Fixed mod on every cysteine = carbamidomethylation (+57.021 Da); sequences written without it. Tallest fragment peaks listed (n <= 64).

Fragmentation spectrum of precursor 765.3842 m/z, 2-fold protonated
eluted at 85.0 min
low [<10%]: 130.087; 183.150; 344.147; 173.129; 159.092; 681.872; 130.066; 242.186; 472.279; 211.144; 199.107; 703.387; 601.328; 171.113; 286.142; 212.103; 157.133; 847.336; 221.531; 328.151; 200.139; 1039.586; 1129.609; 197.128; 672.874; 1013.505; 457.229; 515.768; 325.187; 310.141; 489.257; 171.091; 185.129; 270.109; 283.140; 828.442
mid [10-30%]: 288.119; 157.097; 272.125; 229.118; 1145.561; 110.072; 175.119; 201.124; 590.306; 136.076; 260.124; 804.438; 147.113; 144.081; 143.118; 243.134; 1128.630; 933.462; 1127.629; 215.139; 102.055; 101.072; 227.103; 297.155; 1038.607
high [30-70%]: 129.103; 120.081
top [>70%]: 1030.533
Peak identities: y1 = 175.119; y3 = 489.257; y4 = 590.306; y5 = 703.387; y6 = 804.438; y8 = 1030.533; y8^2 = 515.768; y9 = 1145.561; b1 = 157.097; b2 = 272.125; y8-NH3 = 1013.505; a1 = 129.103; PET-H2O internal = 310.141; PET internal = 328.151; DID internal = 344.147; Imm-Q = 101.072; Imm-E = 102.055; Imm-W = 159.092
ID: [Carbamyl]-LDIDPETITWQR (firm)
Modified residues: carbamylation on the N-terminus; Monoisotopic mass: 1528.7522 Da; Mass error: +1.1 ppm; Explained intensity: 43%; Protein match: C-1-tetrahydrofolate synthase, cytoplasmic (MTHFD1, P11586); Position in protein: 521-532; Neutral mass: 1528.754 Da

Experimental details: Organism of origin: Homo sapiens. The sample: material: liver tissue; method: LC-MS/MS, Q Exactive HF. Protease: trypsin. The fragments were produced by HCD.